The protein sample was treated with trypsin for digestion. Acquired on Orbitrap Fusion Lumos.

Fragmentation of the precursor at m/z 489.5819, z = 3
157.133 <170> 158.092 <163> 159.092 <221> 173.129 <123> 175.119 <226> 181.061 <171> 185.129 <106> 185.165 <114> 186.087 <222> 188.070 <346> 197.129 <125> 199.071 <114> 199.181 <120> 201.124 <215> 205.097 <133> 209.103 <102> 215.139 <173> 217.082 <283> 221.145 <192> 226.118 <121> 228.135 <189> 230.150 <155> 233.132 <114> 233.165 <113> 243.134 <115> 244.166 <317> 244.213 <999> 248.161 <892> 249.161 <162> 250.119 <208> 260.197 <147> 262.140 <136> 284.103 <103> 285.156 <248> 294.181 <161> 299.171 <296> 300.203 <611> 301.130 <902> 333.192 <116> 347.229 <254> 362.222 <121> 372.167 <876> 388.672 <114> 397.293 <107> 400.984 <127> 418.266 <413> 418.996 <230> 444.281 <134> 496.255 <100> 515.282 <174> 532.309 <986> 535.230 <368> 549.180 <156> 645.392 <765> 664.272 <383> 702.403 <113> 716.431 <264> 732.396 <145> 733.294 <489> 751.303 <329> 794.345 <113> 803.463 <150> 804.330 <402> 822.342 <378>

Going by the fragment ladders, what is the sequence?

With a charge of 3+, the precursor at m/z 489.5819 amounts to 1465.724 Da as a neutral molecule.

y series, read from the C-terminus, starting from water plus a proton (19.018):
y2 248.161: +229.143 = tentatively K + T, order unknown
y3 347.229: +99.068 = V
y4 418.266: +71.037 = A
y5 532.309: +114.043 = N
y6 645.392: +113.083 = L/I
y7 716.431: +71.039 = A
y8 803.463: +87.032 = S
Whole peptide (MH+) minus the last y ion: 663.27 = an unresolved gap

b ions read from the N-terminal end; the starting point is a proton (1.007):
b2 301.130: +300.123 = tentatively H + Y, or N + W, order unknown
b3 372.167: +71.037 = A
b4 535.230: +163.063 = Y
b5 664.272: +129.042 = E
b6 751.303: +87.031 = S
b7 822.342: +71.039 = A

These steps get as far as <gap 300.123>AYESALNAV<gap 229.143>, leaving the gaps open. L = Leu or Ile.

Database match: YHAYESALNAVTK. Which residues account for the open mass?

Gap 300.123 -> YH (300.122)
Gap 229.143 -> TK (229.143)
Peptide mass: 1465.720 Da (calculated).

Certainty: confident, 99%
Fragment annotation: 532.309 is y5+; 301.130 is b2+; 248.161 is y2+; 372.167 is b3+; 645.392 is y6+; 733.294 is b6-H2O+; 418.266 is y4+; 804.330 is b7-H2O+; 664.272 is b5+; 822.342 is b7+; 535.230 is b4+; 751.303 is b6+; 299.171 is int(ALN); 217.082 is int(ES); 716.431 is y7+; 347.229 is y3+; 285.156 is int(NAV); 186.087 is int(NA); 201.124 is y4-NH3++; 228.135 is int(LN); 515.282 is y5-NH3+; 157.133 is int(AL-CO); 158.092 is int(NA-CO); 230.150 is y2-H2O+; 803.463 is y8+; 199.071 is int(ES-H2O); 794.345 is a7+; 185.129 is int(AL); 209.103 is int(HA)